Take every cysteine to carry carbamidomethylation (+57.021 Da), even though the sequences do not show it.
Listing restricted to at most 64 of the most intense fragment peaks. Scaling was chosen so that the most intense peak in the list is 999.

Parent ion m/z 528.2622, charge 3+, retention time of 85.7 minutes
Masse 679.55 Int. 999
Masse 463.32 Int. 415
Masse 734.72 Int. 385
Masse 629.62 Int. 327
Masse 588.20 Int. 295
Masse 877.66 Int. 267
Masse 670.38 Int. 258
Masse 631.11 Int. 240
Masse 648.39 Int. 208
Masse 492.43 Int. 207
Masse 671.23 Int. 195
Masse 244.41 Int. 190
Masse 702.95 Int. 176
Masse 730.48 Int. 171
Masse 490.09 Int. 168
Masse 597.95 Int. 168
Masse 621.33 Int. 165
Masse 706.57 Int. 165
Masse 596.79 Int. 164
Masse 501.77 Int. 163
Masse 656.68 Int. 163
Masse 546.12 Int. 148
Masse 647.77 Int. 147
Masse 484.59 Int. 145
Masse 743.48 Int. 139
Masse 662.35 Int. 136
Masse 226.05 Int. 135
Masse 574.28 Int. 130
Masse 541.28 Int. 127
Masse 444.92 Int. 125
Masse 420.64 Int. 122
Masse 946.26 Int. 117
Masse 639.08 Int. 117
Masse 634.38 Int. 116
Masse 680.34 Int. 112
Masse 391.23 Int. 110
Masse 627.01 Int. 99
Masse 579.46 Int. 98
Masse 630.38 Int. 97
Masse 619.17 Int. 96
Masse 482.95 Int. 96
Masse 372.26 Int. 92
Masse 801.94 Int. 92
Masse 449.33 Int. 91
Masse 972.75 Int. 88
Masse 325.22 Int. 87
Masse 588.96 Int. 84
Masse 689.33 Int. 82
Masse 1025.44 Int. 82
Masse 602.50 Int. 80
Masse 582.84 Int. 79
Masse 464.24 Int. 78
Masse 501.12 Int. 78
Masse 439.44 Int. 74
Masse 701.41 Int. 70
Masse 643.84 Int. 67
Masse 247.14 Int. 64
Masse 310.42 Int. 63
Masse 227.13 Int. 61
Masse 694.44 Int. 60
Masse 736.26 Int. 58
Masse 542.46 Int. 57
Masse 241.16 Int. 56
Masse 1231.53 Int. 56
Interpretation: PQVSM[+15.9949]FFTHTFPK [confident]
Chemical formula: C75H107N17O19S; Monoisotopic mass: 1581.7650 Da; Precursor error: -0.1 ppm; Share of listed intensity explained: 40%; Cleavages seen: 9 of 12; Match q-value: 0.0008; From protein: Histidine-rich glycoprotein (HRG, P04196); Protein positions: 513-525; Protein's organism: Homo sapiens; Observed mass: 1581.765 Da; Termini: one end was not made by the enzyme; Residues the ladder does not order: S4-F6, P12-K13
Assigned peaks: 679.55 -> y11++, 734.72 -> y12-H2O++, 629.62 -> y5+, 588.20 -> b10-H2O++, 877.66 -> y7+, 670.38 -> b11++ or y11-H2O++, 492.43 -> y4+, 244.41 -> y2+, 730.48 -> y6+, 706.57 -> b6+, 743.48 -> y12++, 420.64 -> y10+++, 391.23 -> y3+, 325.22 -> b3+, 439.44 -> y7++, 247.14 -> y4++

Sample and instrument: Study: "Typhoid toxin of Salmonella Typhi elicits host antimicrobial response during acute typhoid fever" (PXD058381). Source organism: Homo sapiens. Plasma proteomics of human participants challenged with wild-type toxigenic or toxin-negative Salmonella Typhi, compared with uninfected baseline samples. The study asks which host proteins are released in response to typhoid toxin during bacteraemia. Experimental condition: material: blood plasma, immunodepleted of 14 abundant proteins. Protease: trypsin. MS2 spectra: CID, acquired on LTQ Orbitrap Elite. Low-resolution MS/MS; allow 0.5 m/z on fragment masses.